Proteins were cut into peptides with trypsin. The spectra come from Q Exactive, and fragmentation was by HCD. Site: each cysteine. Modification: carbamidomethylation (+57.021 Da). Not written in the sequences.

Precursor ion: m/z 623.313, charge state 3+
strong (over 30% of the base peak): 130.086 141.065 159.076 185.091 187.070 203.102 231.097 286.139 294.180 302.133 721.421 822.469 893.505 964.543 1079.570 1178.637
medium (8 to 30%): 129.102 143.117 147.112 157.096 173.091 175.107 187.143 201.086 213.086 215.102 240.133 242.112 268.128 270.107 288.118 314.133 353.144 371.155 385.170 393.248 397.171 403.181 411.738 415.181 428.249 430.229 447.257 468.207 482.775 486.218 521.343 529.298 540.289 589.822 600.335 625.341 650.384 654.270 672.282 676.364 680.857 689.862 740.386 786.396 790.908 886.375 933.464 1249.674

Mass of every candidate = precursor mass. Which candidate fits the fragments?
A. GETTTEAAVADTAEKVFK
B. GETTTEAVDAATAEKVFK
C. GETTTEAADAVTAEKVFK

GETTTEAVDAATAEKVFK, candidate B.

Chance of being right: 0.99
Explained peaks:
mz,ion
187.070,b2
159.076,a2
1079.570,y10
822.469,y7
302.133,internal TEA
185.091,internal TT-H2O
893.505,y8
231.097,internal ET
721.421,y6
203.102,internal TT
964.543,y9
130.086,y1-NH3
294.180,y2
1178.637,y11
286.139,internal AVD
129.102,y1-H2O
521.343,y4
175.107,internal TT-CO
1249.674,y12
650.384,y5
740.386,y14²⁺
147.112,y1
625.341,y12²⁺
288.118,b3
270.107,b3-H2O
371.155,b4-H2O
689.862,y13²⁺
201.086,internal EA
393.248,y3
672.282,b7-H2O
213.086,internal ET-H2O
403.181,internal TTEA
173.091,internal AT
215.102,internal VD
411.738,y7²⁺
540.289,y10²⁺
415.181,internal EAVD
589.822,y11²⁺
447.257,y8²⁺
790.908,y15²⁺
482.775,y9²⁺
886.375,b9-H2O
680.857,y13-H2O²⁺
428.249,internal AEKV
430.229,internal TAEK